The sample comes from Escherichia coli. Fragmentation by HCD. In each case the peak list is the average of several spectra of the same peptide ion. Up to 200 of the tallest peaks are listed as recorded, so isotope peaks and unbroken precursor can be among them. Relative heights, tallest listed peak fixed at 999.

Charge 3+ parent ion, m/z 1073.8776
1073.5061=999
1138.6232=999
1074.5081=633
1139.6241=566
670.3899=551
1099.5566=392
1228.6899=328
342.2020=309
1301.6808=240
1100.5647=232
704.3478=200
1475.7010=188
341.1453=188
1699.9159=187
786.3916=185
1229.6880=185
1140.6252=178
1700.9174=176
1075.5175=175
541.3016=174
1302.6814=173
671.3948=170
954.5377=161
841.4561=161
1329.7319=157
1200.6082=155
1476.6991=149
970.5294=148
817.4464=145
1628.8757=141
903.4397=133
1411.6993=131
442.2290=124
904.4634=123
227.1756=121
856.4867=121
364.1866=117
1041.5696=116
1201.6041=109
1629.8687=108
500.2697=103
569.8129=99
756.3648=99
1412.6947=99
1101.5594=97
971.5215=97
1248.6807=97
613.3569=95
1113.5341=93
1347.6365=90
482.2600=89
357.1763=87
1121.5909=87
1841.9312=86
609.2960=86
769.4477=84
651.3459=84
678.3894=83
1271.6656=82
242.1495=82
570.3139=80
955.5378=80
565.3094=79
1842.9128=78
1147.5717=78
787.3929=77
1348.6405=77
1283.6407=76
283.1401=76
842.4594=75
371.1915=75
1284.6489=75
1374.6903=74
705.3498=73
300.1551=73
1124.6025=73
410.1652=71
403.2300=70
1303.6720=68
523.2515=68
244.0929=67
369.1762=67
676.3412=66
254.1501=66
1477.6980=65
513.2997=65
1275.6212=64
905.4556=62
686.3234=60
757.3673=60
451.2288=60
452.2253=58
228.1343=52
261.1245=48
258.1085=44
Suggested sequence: INSHLLYISTFIQDVGAM[+15.9949]TPVFFAFTDR, near certain, 99%
Modified residues: oxidation on M18 | Chemical formula: C150H223N35O42S | Theoretical neutral mass: 3218.6111 Da | Share of listed intensity explained: 25% | Bond coverage: 14 of 27 | Protein: NADH-quinone oxidoreductase subunit C/D (nuoC, P33599) | Location: 312-339
Ion assignments: 228.1343 (b2) | 261.1245 (y4-NH3++) | 357.1763 (internal IQD) | 364.1866 (internal YIS) | 452.2253 (b4) | 565.3094 (b5) | 609.2960 (y5) | 678.3894 (b6) | 756.3648 (y6) | 757.3673 (y6 iso1) | 841.4561 (b7) | 842.4594 (b7 iso1) | 903.4397 (y7) | 954.5377 (b8) | 955.5378 (b8 iso1) | 1041.5696 (b9) | 1099.5566 (y9) | 1100.5647 (y9 iso1) | 1101.5594 (y9 iso2) | 1124.6025 (b10-H2O) | 1200.6082 (y10) | 1201.6041 (y10 iso1) | 1283.6407 (y11-CH4SO) | 1284.6489 (y11-CH4SO iso1) | 1347.6365 (y11) | 1348.6405 (y11 iso1) | 1411.6993 (y13-CH4SO) | 1412.6947 (y13-CH4SO iso1) | 1475.7010 (y13) | 1476.6991 (y13 iso1) | 1477.6980 (y13 iso2)